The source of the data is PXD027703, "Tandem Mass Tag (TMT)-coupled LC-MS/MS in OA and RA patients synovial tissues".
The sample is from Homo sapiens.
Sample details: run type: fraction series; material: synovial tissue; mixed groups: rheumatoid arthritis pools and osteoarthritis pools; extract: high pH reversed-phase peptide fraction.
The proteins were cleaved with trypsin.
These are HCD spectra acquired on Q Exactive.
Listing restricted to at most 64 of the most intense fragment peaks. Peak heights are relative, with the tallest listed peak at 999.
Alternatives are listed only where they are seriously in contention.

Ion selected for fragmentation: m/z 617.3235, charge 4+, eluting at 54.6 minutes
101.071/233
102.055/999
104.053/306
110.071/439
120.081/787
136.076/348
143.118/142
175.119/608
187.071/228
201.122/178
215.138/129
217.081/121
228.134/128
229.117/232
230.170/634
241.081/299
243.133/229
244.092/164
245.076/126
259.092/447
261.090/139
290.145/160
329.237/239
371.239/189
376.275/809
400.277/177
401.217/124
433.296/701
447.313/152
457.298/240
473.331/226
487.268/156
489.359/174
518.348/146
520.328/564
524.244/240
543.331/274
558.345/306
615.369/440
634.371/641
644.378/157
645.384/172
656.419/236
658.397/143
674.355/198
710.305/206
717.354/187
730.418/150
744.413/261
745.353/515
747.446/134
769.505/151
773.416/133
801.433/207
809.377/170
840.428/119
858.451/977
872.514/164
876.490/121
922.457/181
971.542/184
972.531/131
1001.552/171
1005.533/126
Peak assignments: y1 +R = 175.119 | y2 +D = 290.145 | y4 +SF = 524.244 | y6 +AD = 710.305 | y7 +V = 809.377 | y8 +L = 922.457 | b3 +(+229.16)-GAE = 487.268 | b5 +EE = 745.353 | a5 = 717.354 | Q immonium = 101.071 | E immonium = 102.055 | F immonium = 120.081 | whole tag = 230.170
Candidate sequences:
1. (+229.16)-GAEEEPPPPLQAVLVADSFDR (0.90)
Modified residues: a TMT 6/10/11-plex tag on the N-terminus | Chemical formula: C107[13C]4H173N26[15N]O36 | Calculated monoisotopic mass: 2465.2641 Da | Error: +0.3 ppm | Intensity explained: 28% | Backbone bonds with an ion: 8 of 20 | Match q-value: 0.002